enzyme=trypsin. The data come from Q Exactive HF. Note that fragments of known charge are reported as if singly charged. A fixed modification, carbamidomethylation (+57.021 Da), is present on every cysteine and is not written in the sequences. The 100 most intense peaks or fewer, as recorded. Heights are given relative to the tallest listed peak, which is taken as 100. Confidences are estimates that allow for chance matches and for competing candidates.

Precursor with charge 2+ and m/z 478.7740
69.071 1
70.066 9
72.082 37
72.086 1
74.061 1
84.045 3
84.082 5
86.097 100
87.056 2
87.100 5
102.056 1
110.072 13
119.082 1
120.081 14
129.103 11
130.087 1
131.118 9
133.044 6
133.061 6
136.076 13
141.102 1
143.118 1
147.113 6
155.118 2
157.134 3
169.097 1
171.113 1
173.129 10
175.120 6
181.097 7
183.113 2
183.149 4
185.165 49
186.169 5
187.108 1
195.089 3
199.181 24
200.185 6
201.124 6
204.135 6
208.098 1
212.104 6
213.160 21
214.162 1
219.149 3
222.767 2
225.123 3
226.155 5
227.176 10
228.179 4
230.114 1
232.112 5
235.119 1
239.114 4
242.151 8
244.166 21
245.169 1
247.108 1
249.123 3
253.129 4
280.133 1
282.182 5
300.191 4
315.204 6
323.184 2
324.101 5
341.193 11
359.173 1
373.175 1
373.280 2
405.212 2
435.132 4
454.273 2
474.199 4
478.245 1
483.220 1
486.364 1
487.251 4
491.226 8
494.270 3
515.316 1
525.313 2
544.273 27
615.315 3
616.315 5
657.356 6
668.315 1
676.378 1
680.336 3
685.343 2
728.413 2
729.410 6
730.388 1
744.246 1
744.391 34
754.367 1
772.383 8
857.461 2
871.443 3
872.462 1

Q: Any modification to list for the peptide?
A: No, none.

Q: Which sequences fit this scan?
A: VLSIGGDAPK - almost certain, 99%

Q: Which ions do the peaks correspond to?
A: immonium L/I = 86.10; a2 = 185.17; immonium V = 72.08; y8 = 744.39; y6 = 544.27; y2 = 244.17; b2 = 213.16; y1-H2O = 129.10; LS-CO internal = 173.13; immonium P = 70.07; y3 = 315.20; y7 = 657.36; LS internal = 201.12; y1 = 147.11; immonium K-NH3 = 84.08; b3-H2O = 282.18; immonium L/I isotope = 87.10; a2 isotope = 186.17; y2-H2O = 226.16; y5 = 487.25; b3 = 300.19; LS-H2O internal = 183.11; b2 isotope = 214.16; AP internal = 169.10; y1-NH3 = 130.09; IG-CO internal = 143.12; y2 isotope = 245.17; AP-CO internal = 141.10; IG internal = 171.11

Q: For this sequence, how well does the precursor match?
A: With a calculated m/z of 478.7742, the error comes to -0.4 ppm.

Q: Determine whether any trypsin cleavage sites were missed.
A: No.